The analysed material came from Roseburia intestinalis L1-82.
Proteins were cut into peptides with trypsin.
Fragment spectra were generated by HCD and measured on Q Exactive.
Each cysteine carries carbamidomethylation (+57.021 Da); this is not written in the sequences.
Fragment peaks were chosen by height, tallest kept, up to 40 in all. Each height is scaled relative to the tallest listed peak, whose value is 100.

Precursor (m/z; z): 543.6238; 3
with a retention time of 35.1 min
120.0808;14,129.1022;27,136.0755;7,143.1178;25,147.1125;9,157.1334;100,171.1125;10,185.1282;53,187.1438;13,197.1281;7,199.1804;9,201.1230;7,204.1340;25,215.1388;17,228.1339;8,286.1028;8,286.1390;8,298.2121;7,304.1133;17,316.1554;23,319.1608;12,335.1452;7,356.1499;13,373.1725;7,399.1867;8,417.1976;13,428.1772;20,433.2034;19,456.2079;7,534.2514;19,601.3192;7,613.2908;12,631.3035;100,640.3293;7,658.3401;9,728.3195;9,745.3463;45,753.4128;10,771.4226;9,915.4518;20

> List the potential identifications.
{"AILTSDLGINPTNDGK": 0.99}

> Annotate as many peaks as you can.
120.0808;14 [unknown],129.1022;27 [y1-H2O],136.0755;7 [unknown],143.1178;25 [LG-CO internal],147.1125;9 [y1],157.1334;100 [a2],171.1125;10 [LG internal],185.1282;53 [b2],187.1438;13 [LT-CO internal],197.1281;7 [LT-H2O internal],199.1804;9 [unknown],201.1230;7 [unknown],204.1340;25 [y2],215.1388;17 [LT internal],228.1339;8 [IN internal],286.1028;8 [TSD-H2O internal],286.1390;8 [DLG internal],298.2121;7 [b3],304.1133;17 [TSD internal],316.1554;23 [y6++],319.1608;12 [y3],335.1452;7 [unknown],356.1499;13 [unknown],373.1725;7 [y7++],399.1867;8 [unknown],417.1976;13 [LTSD internal],428.1772;20 [PTND internal],433.2034;19 [y4],456.2079;7 [unknown],534.2514;19 [y5],601.3192;7 [b6],613.2908;12 [y6-H2O],631.3035;100 [y6],640.3293;7 [unknown],658.3401;9 [unknown],728.3195;9 [y7-NH3],745.3463;45 [y7],753.4128;10 [b8-H2O],771.4226;9 [b8],915.4518;20 [y9]

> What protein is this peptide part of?
Ribosome-recycling factor (frr, C7GFX6), residues 80 to 95.

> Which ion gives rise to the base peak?
The m/z 157.1334 peak is a2, meaning the first 2 residues (AI), charge 1+, minus CO.

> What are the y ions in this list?
y1, y2, y3, y4, y5, y6, y7 and y9.

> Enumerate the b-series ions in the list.
b2, b3, b6 and b8.